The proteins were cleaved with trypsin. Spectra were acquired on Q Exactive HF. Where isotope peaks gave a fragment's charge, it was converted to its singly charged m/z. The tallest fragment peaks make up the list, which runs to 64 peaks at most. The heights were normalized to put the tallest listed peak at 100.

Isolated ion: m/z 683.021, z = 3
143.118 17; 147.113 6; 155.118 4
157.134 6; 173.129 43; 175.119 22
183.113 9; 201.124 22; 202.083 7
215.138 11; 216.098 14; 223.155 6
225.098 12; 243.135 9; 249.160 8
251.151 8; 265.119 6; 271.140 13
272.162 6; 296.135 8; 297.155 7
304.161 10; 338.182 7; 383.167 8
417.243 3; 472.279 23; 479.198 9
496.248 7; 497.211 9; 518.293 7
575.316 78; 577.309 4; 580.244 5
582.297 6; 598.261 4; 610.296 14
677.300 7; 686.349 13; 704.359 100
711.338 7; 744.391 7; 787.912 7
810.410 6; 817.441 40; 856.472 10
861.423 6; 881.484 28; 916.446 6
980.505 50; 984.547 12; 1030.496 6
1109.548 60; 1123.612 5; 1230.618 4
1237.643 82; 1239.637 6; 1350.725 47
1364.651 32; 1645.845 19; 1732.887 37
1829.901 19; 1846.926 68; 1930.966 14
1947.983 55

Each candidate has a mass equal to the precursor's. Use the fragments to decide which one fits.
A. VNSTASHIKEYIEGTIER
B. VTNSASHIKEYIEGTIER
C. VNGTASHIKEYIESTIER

VTNSASHIKEYIEGTIER, choice B.

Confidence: firm, 99%
Peak labels: 173.129 -> a2; 175.119 -> y1; 183.113 -> b2-H2O; 201.124 -> b2; 202.083 -> int. NS; 215.138 -> int. TI; 216.098 -> int. TN; 223.155 -> int. HI-CO; 225.098 -> int. SH; 243.135 -> int. IE; 251.151 -> int. HI; 272.162 -> int. GTI; 296.135 -> int. ASH; 297.155 -> b3-H2O; 304.161 -> y2; 338.182 -> int. SHI; 383.167 -> int. SASH; 417.243 -> y3; 518.293 -> y4; 575.316 -> y5; 686.349 -> y6-H2O; 704.359 -> y6; 744.391 -> y12 2+; 787.912 -> y13 2+; 810.410 -> b8; 817.441 -> y7; 980.505 -> y8; 1109.548 -> y9; 1230.618 -> b11; 1237.643 -> y10; 1350.725 -> y11; 1645.845 -> y14; 1732.887 -> y15; 1829.901 -> y16-NH3; 1846.926 -> y16; 1930.966 -> y17-NH3; 1947.983 -> y17